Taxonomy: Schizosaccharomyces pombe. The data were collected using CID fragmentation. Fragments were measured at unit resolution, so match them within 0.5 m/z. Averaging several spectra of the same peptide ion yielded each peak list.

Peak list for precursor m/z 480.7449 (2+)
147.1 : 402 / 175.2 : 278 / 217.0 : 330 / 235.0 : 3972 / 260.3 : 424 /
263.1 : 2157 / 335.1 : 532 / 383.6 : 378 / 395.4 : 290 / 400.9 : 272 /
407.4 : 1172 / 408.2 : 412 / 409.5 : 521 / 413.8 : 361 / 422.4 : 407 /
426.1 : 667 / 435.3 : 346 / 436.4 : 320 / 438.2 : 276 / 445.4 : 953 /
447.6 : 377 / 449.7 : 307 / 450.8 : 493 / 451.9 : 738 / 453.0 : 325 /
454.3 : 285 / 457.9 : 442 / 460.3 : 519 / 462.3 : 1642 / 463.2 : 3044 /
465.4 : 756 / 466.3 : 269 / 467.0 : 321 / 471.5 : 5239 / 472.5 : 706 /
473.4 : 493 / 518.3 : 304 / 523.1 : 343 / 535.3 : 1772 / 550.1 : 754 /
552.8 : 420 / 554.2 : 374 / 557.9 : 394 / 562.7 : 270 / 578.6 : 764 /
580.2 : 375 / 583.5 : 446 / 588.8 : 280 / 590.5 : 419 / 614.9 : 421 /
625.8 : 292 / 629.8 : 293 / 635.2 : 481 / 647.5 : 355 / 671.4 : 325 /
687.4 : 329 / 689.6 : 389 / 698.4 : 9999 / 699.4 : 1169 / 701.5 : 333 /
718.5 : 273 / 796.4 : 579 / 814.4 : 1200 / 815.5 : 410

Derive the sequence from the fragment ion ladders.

Precursor neutral mass is 959.475 Da (m/z 480.7449, charge state 2+).

y ladder from the C-terminus, baseline water + proton = 19.018:
y1 147.1: +128.1 = K/Q
y2 260.3: +113.2 = L/I
y3 407.4: +147.1 = F
y4 535.3: +127.9 = K/Q
y5 698.4: +163.1 = Y
What is left from the last y ion to MH+: 262.1 = possibly D + F, or D + M(+15.99), or M + M, or V + Y (order not shown)

Series: b; read from: N-terminus; start: a proton (1.007):
b2 263.1: +262.1 = possibly D + F, or D + M(+15.99), or M + M, or V + Y (order not shown)
b3 426.1: +163.0 = Y
b4 554.2: +128.1 = K/Q
b6 814.4: +260.2 = possibly E + M, or F + L/I, or L/I + M(+15.99), or P + Y (order not shown)
The last b ion falls 128.1 short of MH+ minus water, which corresponds to K/Q

These steps get as far as <gap 262.1>Y(K/Q)FL(K/Q), leaving the gaps open. Leu and Ile weigh the same, so both are written L.

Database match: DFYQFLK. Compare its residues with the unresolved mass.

Gap 262.1 -> DF (262.095)
Peptide mass: 959.475 Da (calculated).

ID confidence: firm
Ion assignments: 147.1 = y1, 235.0 = a2, 260.3 = y2, 263.1 = b2, 407.4 = y3, 426.1 = b3, 471.5 = p-H2O²⁺, 518.3 = y4-NH3, 535.3 = y4, 554.2 = b4, 698.4 = y5, 699.4 = y5 iso1, 796.4 = b6-H2O, 814.4 = b6, 815.5 = b6 iso1